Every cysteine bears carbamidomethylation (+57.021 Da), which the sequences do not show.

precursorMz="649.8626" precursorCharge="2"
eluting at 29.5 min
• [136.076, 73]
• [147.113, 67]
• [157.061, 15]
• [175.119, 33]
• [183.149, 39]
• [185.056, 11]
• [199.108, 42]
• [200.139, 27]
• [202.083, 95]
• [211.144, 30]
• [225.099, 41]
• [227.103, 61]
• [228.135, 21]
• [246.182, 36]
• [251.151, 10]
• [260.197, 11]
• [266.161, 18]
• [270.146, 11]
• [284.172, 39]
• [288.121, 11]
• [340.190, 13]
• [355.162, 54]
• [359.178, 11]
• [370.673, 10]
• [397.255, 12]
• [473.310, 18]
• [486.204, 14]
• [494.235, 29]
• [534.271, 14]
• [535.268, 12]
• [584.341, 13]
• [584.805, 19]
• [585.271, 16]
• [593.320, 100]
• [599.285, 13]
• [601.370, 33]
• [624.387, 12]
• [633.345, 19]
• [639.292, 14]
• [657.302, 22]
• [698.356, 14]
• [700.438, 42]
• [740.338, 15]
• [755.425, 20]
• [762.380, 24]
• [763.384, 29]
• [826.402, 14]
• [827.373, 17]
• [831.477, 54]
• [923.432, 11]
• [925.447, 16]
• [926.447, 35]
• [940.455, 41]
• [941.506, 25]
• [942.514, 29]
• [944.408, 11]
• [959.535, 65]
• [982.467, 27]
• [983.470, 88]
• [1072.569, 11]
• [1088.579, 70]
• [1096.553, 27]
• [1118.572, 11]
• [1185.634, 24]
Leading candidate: LPEQMVQNIVK, very high
Modified residues: none; Formula: C57H99N15O17S; Monoisotopic mass: 1297.7064 Da; Precursor error: +3.3 ppm; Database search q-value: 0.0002; Observed mass: 1297.711 Da; Order not shown by the fragments: none
Explained peaks:
  147.113 y1
  246.182 y2
  473.310 y4
  601.370 y5
  700.438 y6
  831.477 y7
  959.535 y8
  1088.579 y9
  1185.634 y10
  593.320 y10++
  211.144 b2
  340.190 b3
  599.285 b5
  698.356 b6
  940.455 b8
  584.341 y5-NH3
  942.514 y8-NH3
  584.805 y10-NH3++
  923.432 b8-NH3
  183.149 a2
  199.108 int(PE-CO)
  200.139 int(VQ-CO)
  227.103 int(PE)
  228.135 int(VQ)
  355.162 int(PEQ)
  359.178 int(QMV)
  486.204 int(PEQM)
  585.271 int(PEQMV)
Probably co-isolated: HSPTAYTADTFMQVIHK, 3+, precursor 649.65. Ions: b2 225.099, y2 284.172, y3 397.255, b5 494.235, y5 624.387, b6 657.302, y6 755.425, b9 944.408, y9 1118.572

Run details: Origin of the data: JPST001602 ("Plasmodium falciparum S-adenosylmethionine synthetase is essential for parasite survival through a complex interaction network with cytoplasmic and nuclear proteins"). Sample conditions: organism: Plasmodium falciparum; strain: NF54; extract: streptavidin pull-down of biotinylated proteins; method: nanoLC-MS/MS Orbitrap Exploris 480 DDA positive mode. Proteins were subjected to digestion with trypsin. Method used for fragmentation: HCD.